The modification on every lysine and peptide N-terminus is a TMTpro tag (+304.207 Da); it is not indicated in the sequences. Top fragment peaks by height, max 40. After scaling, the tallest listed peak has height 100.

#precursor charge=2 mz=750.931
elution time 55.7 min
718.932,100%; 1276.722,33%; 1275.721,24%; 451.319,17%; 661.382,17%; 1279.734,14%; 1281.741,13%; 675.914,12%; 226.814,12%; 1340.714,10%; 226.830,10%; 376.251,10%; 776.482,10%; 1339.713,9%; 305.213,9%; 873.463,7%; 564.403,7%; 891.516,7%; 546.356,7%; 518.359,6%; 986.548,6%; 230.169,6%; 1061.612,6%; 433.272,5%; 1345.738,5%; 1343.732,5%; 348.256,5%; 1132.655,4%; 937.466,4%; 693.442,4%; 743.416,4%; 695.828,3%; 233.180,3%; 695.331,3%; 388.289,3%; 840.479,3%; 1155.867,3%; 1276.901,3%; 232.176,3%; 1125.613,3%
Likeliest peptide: AGIDM[Oxidation]ELK, probability 99%
Molecular formula: C53[13C]14H115N11[15N]4O20S
Calculated monoisotopic mass: 1499.8515 Da
Source protein: ABC-type Dipeptide transport protein, periplasmic (dppA, Q6MQU9)
Position in protein: 406-413
Taxon: Bdellovibrio bacteriovorus
Observed mass: 1499.847 Da
Residues the ladder does not order: none
Fragment assignments: 305.213 (cleaved tag), 348.256 (a1), 376.251 (b1), 433.272 (b2), 451.319 (y1), 518.359 (a3), 546.356 (b3), 564.403 (y2), 661.382 (b4), 693.442 (y3), 718.932 (precursor-CH4SO^2), 776.482 (y4-CH4SO), 840.479 (y4), 873.463 (b6-CH4SO), 937.466 (b6), 986.548 (b7-CH4SO), 1061.612 (y7-CH4SO), 1125.613 (y7)

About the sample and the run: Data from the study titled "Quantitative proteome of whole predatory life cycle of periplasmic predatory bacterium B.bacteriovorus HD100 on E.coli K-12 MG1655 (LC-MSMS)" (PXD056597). Derived from Bdellovibrio bacteriovorus HD100. Experimental condition: strain: HD100 and K-12 MG1655; material: cell pellet; genotype: wild type; medium: Ca/HEPES buffer. Proteins were subjected to digestion with trypsin. Acquisition instrument: Orbitrap Fusion Lumos.